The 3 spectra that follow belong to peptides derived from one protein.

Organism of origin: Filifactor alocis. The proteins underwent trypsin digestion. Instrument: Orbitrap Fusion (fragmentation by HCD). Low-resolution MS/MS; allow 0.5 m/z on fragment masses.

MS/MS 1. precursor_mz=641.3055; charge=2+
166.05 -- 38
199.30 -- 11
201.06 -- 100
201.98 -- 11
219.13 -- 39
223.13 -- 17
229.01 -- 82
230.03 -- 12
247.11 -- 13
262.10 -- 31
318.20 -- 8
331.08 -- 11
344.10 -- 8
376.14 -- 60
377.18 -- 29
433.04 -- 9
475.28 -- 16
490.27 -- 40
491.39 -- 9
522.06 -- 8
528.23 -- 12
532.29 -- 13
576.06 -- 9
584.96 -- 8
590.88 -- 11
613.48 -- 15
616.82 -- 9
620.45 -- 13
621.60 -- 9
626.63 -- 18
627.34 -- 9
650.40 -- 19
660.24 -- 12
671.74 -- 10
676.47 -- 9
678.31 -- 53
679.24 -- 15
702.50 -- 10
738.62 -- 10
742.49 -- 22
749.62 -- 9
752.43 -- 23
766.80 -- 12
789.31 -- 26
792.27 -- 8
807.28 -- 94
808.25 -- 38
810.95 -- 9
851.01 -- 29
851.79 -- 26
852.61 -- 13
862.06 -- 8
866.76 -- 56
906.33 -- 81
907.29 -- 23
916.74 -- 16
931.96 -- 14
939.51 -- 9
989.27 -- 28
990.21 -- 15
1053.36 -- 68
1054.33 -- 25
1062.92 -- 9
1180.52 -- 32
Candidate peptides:
- DLFVEGMLDDK [0.99]
Interpreted peaks:
166.05 -- 38 (n/a)
199.30 -- 11 (n/a)
201.06 -- 100 (a(2))
201.98 -- 11 (n/a)
219.13 -- 39 (n/a)
223.13 -- 17 (n/a)
229.01 -- 82 (b(2))
230.03 -- 12 (n/a)
247.11 -- 13 (n/a)
262.10 -- 31 (y(2))
318.20 -- 8 (n/a)
331.08 -- 11 (n/a)
344.10 -- 8 (n/a)
376.14 -- 60 (b(3))
377.18 -- 29 (n/a)
433.04 -- 9 (n/a)
475.28 -- 16 (b(4))
490.27 -- 40 (y(4))
491.39 -- 9 (y(4) 13C)
522.06 -- 8 (n/a)
528.23 -- 12 (n/a)
532.29 -- 13 (n/a)
576.06 -- 9 (n/a)
584.96 -- 8 (n/a)
590.88 -- 11 (n/a)
613.48 -- 15 (n/a)
616.82 -- 9 (n/a)
620.45 -- 13 (n/a)
621.60 -- 9 (n/a)
626.63 -- 18 (n/a)
627.34 -- 9 (n/a)
650.40 -- 19 (n/a)
660.24 -- 12 (y(6)-H2O)
671.74 -- 10 (n/a)
676.47 -- 9 (n/a)
678.31 -- 53 (y(6))
679.24 -- 15 (y(6) 13C)
702.50 -- 10 (n/a)
738.62 -- 10 (n/a)
742.49 -- 22 (n/a)
749.62 -- 9 (n/a)
752.43 -- 23 (n/a)
766.80 -- 12 (n/a)
789.31 -- 26 (y(7)-H2O)
792.27 -- 8 (b(7))
807.28 -- 94 (y(7))
808.25 -- 38 (y(7) 13C)
810.95 -- 9 (n/a)
851.01 -- 29 (n/a)
851.79 -- 26 (n/a)
852.61 -- 13 (n/a)
862.06 -- 8 (n/a)
866.76 -- 56 (n/a)
906.33 -- 81 (y(8))
907.29 -- 23 (y(8) 13C)
916.74 -- 16 (n/a)
931.96 -- 14 (n/a)
939.51 -- 9 (n/a)
989.27 -- 28 (n/a)
990.21 -- 15 (n/a)
1053.36 -- 68 (y(9))
1054.33 -- 25 (y(9) 13C)
1062.92 -- 9 (n/a)
1180.52 -- 32 (n/a)

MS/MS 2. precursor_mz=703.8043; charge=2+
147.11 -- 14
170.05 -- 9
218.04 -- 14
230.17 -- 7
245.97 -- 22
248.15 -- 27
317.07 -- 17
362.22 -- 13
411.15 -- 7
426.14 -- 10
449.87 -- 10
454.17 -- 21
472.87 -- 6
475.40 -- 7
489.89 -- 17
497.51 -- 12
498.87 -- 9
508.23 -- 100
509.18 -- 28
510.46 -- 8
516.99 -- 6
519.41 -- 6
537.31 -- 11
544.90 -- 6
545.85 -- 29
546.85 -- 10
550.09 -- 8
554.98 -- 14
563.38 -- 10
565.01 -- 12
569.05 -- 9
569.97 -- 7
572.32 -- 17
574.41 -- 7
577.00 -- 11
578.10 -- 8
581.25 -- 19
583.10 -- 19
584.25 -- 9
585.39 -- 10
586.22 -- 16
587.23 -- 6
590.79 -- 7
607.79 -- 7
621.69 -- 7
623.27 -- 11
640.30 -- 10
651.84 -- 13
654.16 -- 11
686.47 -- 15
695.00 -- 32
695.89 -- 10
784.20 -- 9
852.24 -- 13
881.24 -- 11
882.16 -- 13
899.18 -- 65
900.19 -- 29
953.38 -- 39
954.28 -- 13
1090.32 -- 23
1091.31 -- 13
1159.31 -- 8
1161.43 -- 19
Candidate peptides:
- NMAHTNDDPYTK [0.99]
Interpreted peaks:
147.11 -- 14 (y(1))
170.05 -- 9 (n/a)
218.04 -- 14 (a(2))
230.17 -- 7 (y(2)-H2O)
245.97 -- 22 (b(2))
248.15 -- 27 (y(2))
317.07 -- 17 (b(3))
362.22 -- 13 (n/a)
411.15 -- 7 (y(3))
426.14 -- 10 (a(4))
449.87 -- 10 (n/a)
454.17 -- 21 (b(4))
472.87 -- 6 (n/a)
475.40 -- 7 (n/a)
489.89 -- 17 (n/a)
497.51 -- 12 (n/a)
498.87 -- 9 (b(9)²⁺)
508.23 -- 100 (y(4))
509.18 -- 28 (y(4) 13C)
510.46 -- 8 (n/a)
516.99 -- 6 (n/a)
519.41 -- 6 (n/a)
537.31 -- 11 (n/a)
544.90 -- 6 (n/a)
545.85 -- 29 (y(9)²⁺)
546.85 -- 10 (n/a)
550.09 -- 8 (n/a)
554.98 -- 14 (b(5))
563.38 -- 10 (n/a)
565.01 -- 12 (n/a)
569.05 -- 9 (n/a)
569.97 -- 7 (n/a)
572.32 -- 17 (n/a)
574.41 -- 7 (n/a)
577.00 -- 11 (n/a)
578.10 -- 8 (n/a)
581.25 -- 19 (y(10)²⁺)
583.10 -- 19 (n/a)
584.25 -- 9 (n/a)
585.39 -- 10 (n/a)
586.22 -- 16 (n/a)
587.23 -- 6 (n/a)
590.79 -- 7 (n/a)
607.79 -- 7 (n/a)
621.69 -- 7 (n/a)
623.27 -- 11 (y(5))
640.30 -- 10 (n/a)
651.84 -- 13 (n/a)
654.16 -- 11 (n/a)
686.47 -- 15 (n/a)
695.00 -- 32 (parent-H2O²⁺)
695.89 -- 10 (n/a)
784.20 -- 9 (b(7))
852.24 -- 13 (y(7))
881.24 -- 11 (b(8)-H2O)
882.16 -- 13 (b(8)-NH3)
899.18 -- 65 (b(8))
900.19 -- 29 (b(8) 13C)
953.38 -- 39 (y(8))
954.28 -- 13 (y(8) 13C)
1090.32 -- 23 (y(9))
1091.31 -- 13 (y(9) 13C)
1159.31 -- 8 (b(10))
1161.43 -- 19 (y(10))

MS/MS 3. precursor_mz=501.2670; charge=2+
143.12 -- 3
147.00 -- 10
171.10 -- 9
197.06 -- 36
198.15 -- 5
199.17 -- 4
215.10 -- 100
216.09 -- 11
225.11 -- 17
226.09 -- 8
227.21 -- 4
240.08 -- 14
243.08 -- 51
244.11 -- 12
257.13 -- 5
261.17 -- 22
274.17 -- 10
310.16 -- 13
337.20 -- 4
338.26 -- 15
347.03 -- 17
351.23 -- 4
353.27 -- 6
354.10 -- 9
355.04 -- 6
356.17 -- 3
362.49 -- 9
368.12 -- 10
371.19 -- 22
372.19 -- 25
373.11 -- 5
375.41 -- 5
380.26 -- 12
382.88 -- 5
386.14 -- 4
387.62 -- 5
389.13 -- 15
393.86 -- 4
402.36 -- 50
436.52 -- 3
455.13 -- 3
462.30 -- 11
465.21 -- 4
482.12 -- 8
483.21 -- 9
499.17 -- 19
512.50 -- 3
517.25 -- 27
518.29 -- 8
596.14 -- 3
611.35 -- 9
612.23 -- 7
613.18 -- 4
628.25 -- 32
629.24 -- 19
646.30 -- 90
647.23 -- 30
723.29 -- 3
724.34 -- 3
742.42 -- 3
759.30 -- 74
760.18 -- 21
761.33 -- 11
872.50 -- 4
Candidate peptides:
- ELIEQQNK [0.99]
Interpreted peaks:
143.12 -- 3 (n/a)
147.00 -- 10 (y(1))
171.10 -- 9 (n/a)
197.06 -- 36 (n/a)
198.15 -- 5 (n/a)
199.17 -- 4 (n/a)
215.10 -- 100 (a(2))
216.09 -- 11 (n/a)
225.11 -- 17 (b(2)-H2O)
226.09 -- 8 (n/a)
227.21 -- 4 (n/a)
240.08 -- 14 (n/a)
243.08 -- 51 (b(2))
244.11 -- 12 (n/a)
257.13 -- 5 (n/a)
261.17 -- 22 (y(2))
274.17 -- 10 (n/a)
310.16 -- 13 (n/a)
337.20 -- 4 (n/a)
338.26 -- 15 (b(3)-H2O)
347.03 -- 17 (n/a)
351.23 -- 4 (n/a)
353.27 -- 6 (n/a)
354.10 -- 9 (n/a)
355.04 -- 6 (n/a)
356.17 -- 3 (b(3))
362.49 -- 9 (n/a)
368.12 -- 10 (n/a)
371.19 -- 22 (y(3)-H2O)
372.19 -- 25 (y(3)-NH3)
373.11 -- 5 (y(3)-NH3 13C)
375.41 -- 5 (n/a)
380.26 -- 12 (y(6)²⁺)
382.88 -- 5 (n/a)
386.14 -- 4 (n/a)
387.62 -- 5 (n/a)
389.13 -- 15 (y(3))
393.86 -- 4 (n/a)
402.36 -- 50 (n/a)
436.52 -- 3 (n/a)
455.13 -- 3 (n/a)
462.30 -- 11 (n/a)
465.21 -- 4 (n/a)
482.12 -- 8 (n/a)
483.21 -- 9 (n/a)
499.17 -- 19 (n/a)
512.50 -- 3 (n/a)
517.25 -- 27 (y(4))
518.29 -- 8 (y(4) 13C)
596.14 -- 3 (n/a)
611.35 -- 9 (n/a)
612.23 -- 7 (n/a)
613.18 -- 4 (n/a)
628.25 -- 32 (n/a)
629.24 -- 19 (n/a)
646.30 -- 90 (y(5))
647.23 -- 30 (y(5) 13C)
723.29 -- 3 (b(6)-H2O)
724.34 -- 3 (n/a)
742.42 -- 3 (y(6)-NH3)
759.30 -- 74 (y(6))
760.18 -- 21 (y(6) 13C)
761.33 -- 11 (n/a)
872.50 -- 4 (y(7))

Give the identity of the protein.
Poly(3-hydroxyalkanoate) polymerase subunit PhaE (phaE, D6GU10).

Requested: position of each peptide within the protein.
NMAHTNDDPYTK (26-37), DLFVEGMLDDK (204-214), ELIEQQNK (246-253).

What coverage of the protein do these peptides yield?
8% (31 of 397 residues).